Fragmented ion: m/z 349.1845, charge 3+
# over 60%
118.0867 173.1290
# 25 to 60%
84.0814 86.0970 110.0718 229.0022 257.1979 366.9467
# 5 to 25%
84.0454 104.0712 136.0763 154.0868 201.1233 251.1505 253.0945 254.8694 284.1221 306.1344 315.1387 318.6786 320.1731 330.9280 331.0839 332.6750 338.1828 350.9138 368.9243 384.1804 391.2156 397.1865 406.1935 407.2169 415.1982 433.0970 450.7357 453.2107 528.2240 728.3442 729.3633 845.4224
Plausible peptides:
* SLHDM[+15.9949]KTVV (0.99)
Calculated mass: 1044.5274 Da | Error: +4.1 ppm | Matched intensity: 53% | Bond coverage: 6 of 8 | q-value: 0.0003 | Protein match: Transformation/transcription domain-associated protein (TRRAP, Q9Y4A5) | Protein's organism: Homo sapiens | Stretches of unproven order: S1-L2, M5-K6
Assigned peaks:
y1 118.0867
y7 845.4224
b2 201.1233
b3 338.1828
b4 453.2107
b6 728.3442
b7^2+ 415.1982
b3-H2O 320.1731
b7-H2O^2+ 406.1935
a2 173.1290
int LH 251.1505
int HD 253.0945
int HDM[+15.9949]K 528.2240
imm K-NH3 84.0814
imm L/I 86.0970
imm H 110.0718

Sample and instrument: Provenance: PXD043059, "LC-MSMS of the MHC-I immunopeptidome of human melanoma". Sample origin: Homo sapiens. Conditions of this sample: extract: MHC class I immunoprecipitated peptides. No enzymatic digestion preceded the measurement of these peptides. MS used: orbitrap.